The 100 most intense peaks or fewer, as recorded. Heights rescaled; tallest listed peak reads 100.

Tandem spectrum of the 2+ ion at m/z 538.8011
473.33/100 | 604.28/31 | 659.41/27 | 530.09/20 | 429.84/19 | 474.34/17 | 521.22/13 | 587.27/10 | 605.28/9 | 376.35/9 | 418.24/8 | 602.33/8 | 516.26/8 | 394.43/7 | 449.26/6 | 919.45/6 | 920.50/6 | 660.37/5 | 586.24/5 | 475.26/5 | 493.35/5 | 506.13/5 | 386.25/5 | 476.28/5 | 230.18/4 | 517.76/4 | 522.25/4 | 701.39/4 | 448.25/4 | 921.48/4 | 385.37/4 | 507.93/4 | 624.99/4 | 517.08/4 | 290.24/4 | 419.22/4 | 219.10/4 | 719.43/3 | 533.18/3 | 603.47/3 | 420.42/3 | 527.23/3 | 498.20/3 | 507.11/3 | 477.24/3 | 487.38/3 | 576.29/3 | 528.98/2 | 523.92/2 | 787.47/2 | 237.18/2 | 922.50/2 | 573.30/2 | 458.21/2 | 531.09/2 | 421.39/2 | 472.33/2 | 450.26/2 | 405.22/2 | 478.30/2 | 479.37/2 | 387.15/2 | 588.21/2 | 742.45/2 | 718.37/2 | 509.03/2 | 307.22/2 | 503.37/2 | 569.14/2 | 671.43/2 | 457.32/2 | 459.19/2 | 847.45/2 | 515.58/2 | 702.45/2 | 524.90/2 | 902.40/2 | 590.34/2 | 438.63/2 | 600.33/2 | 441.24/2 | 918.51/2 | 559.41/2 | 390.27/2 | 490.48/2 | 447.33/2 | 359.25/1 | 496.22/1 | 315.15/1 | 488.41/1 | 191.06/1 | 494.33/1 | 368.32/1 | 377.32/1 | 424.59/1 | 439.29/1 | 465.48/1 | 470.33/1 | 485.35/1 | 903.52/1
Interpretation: FAAQGEPK(tmt)
Confidence: 0.99
Modified residues: a TMT 6/10/11-plex tag on K8; Molecular formula: C46[13C]4H78N11[15N]O14; Precursor error: +1.1 ppm; Bonds covered: 6 of 7; From protein: Mitochondrial thiamine pyrophosphate carrier (SLC25A19, Q9HC21); Residues: 146-153; Species: Homo sapiens; Order not shown by the fragments: F1-A2
Peak labels: 376.35 y1 +K(tmt); 473.33 y2 +P; 602.33 y3 +E; 659.41 y4 +G; 787.47 y5 +Q; 429.84 y6²⁺ +A; 219.10 b2 +FA; 290.24 b3 +A; 418.24 b4 +Q; 475.26 b5 +G; 604.28 b6 +E; 701.39 b7 +P; 458.21 b5-NH3; 586.24 b6-H2O; 587.27 b6-NH3; 576.29 a6; 530.09 precursor-H2O²⁺; 377.32 y1 13C; 474.34 y2 13C; 588.21 b6-NH3 13C; 603.47 y3 13C; 605.28 b6 13C; 660.37 y4 13C; 702.45 b7 13C

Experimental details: Taxon: Homo sapiens. Sample details: strain: OCI-AML3; material: cells. The peptides result from digestion with trypsin. The method of fragmentation was CID. The fragment scans are low resolution (about ±0.5 m/z).